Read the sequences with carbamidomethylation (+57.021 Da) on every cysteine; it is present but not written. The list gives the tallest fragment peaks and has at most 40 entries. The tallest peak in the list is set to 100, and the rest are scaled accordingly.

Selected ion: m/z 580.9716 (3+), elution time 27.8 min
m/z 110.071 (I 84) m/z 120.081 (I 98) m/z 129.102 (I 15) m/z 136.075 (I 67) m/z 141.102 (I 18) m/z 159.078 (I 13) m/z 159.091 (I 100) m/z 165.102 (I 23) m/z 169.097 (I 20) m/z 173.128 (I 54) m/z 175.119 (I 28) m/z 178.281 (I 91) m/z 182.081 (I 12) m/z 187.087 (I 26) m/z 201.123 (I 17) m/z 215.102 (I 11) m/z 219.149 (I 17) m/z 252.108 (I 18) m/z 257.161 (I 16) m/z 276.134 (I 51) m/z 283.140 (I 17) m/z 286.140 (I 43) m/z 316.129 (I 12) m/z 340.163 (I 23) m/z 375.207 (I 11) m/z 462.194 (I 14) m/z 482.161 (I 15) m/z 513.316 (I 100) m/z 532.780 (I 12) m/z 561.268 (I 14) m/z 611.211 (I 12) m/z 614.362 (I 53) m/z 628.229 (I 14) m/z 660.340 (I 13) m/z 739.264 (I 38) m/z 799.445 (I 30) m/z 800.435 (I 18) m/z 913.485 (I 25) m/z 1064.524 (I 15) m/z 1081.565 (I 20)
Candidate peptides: {"FQVDAVPANGQTPIQR": 0.99}
Modified residues: none
Elemental formula: C76H121N23O24
Theoretical neutral mass: 1739.8955 Da
Precursor mass error: -1.4 ppm
Cleavages seen: 9 of 15
Taxon: Homo sapiens
Observed mass: 1739.893 Da
Order not shown by the fragments: F1-Q2, D4-A5, P7-A8, G10-Q11, P13-Q15
Peaks accounted for: 513.316 = y(4), 120.081 = F immonium, 614.362 = y(5), 276.134 = b(2), 286.140 = VDA internal, 799.445 = y(7), 175.119 = y(1), 913.485 = y(8), 340.163 = PANG internal, 1081.565 = y(10), 283.140 = PAN internal, 257.161 = y(4)^2, 561.268 = b(5), 660.340 = b(6), 532.780 = y(10)-NH3^2, 375.207 = b(3)

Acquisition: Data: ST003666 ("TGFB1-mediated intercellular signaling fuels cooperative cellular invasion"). Sample origin: Homo sapiens. Conditions of this sample: material: conditioned medium; strain: leader subpopulation. Digestion: trypsin. Instrument: Thermo Orbitrap Fusion Lumos Tribrid (fragmentation by HCD).